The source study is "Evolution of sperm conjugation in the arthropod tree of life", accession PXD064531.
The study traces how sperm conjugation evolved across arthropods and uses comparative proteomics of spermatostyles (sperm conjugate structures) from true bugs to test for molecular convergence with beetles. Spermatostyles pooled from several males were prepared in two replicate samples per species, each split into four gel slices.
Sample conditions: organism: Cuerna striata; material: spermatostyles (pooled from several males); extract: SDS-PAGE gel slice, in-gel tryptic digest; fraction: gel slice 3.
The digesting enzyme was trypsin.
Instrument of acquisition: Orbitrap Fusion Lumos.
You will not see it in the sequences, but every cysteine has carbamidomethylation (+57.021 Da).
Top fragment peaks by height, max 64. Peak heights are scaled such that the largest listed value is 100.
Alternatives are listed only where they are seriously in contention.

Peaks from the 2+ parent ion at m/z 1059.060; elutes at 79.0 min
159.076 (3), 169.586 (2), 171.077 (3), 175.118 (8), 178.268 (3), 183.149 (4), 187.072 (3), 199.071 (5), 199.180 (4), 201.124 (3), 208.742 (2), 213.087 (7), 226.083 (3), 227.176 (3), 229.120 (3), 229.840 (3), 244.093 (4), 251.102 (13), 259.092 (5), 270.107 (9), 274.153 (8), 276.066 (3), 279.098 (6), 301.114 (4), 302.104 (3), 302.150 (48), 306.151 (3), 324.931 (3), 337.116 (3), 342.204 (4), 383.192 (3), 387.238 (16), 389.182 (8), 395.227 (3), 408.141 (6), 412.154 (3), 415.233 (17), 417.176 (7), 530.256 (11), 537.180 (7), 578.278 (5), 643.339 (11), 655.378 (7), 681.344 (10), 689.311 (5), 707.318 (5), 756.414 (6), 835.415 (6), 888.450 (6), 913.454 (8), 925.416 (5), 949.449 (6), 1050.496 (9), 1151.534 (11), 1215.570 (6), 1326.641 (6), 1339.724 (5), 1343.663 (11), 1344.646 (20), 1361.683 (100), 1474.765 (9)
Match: ILDPGFLPLTTNKEENSTK
Conf.: 99%
PTMs: none; Formula: C94H153N23O32; Theoretical neutral mass: 2116.1052 Da; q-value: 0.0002; Protein match: Uncharacterized protein (g.6044, A0A1B6GKF2); Observed mass: 2116.105 Da; Stretches of unproven order: P4-F6, P8-L9, E15-K19
Peak annotations:
y12 1361.683
int PGF 302.150
y12-NH3 1344.646
int PGFL 415.233
y10 1151.534
b6 643.339
y12-H2O 1343.663
y12 2+ 681.344
y13 1474.765
y9 1050.496
int DPG 270.107
int DPGF 417.176
int DP 213.087
y7 835.415
b7 756.414
y8 949.449
y16 2+ 888.450
int EE 259.092
y5 578.278
y6-H2O 689.311
y6 707.318
b3 342.204
int EN 244.093
a2 199.180
int LDPG 383.192
b2 227.176
int EN-H2O 226.083